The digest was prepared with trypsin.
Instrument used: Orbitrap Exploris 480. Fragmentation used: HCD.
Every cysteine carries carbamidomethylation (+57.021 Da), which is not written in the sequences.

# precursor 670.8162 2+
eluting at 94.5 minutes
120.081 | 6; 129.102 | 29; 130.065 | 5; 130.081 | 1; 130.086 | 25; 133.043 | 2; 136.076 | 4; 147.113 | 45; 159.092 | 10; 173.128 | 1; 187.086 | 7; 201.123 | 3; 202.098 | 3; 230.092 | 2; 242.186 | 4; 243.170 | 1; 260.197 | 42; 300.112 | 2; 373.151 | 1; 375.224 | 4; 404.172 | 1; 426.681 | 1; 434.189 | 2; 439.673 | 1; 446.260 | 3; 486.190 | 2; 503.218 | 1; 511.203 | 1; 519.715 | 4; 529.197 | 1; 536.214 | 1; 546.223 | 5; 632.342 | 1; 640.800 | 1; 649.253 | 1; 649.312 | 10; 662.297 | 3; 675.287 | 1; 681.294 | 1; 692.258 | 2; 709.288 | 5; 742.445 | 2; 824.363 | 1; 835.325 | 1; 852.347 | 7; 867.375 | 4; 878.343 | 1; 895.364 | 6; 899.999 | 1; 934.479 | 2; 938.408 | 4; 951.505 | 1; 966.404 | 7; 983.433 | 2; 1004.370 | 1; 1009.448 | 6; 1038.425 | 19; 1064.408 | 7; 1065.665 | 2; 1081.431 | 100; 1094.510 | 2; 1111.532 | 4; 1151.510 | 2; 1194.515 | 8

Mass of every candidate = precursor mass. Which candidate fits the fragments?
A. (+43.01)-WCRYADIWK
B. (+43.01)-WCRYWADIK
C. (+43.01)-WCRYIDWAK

Answer: B
The counts of b and y ions that match are 9 for A, 14 for B and 8 for C.

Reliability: 0.90
Fragment annotation:
m/z 1081.431: b7+
m/z 147.113: y1+
m/z 260.197: y2+
m/z 129.102: y1-H2O+
m/z 130.086: y1-NH3+
m/z 159.092: imm. W
m/z 1194.515: b8+
m/z 1064.408: b7-NH3+
m/z 966.404: b6+
m/z 895.364: b5+
m/z 709.288: b4+
m/z 546.223: b3+
m/z 938.408: a6+
m/z 136.076: imm. Y
m/z 867.375: a5+
m/z 1111.532: y8+
m/z 242.186: y2-H2O+
m/z 375.224: y3+
m/z 202.098: a1+
m/z 446.260: y4+
m/z 662.297: parent-NH3++
m/z 133.043: imm. C(cam)
m/z 230.092: b1+
m/z 692.258: b4-NH3+
m/z 1094.510: y8-NH3+
m/z 934.479: y7-NH3+
m/z 439.673: b5-NH3++
m/z 529.197: b3-NH3+
m/z 243.170: y2-NH3+
m/z 681.294: a4+
m/z 951.505: y7+
m/z 536.214: int YWAD
m/z 373.151: int WAD
m/z 632.342: y5+
m/z 878.343: b5-NH3+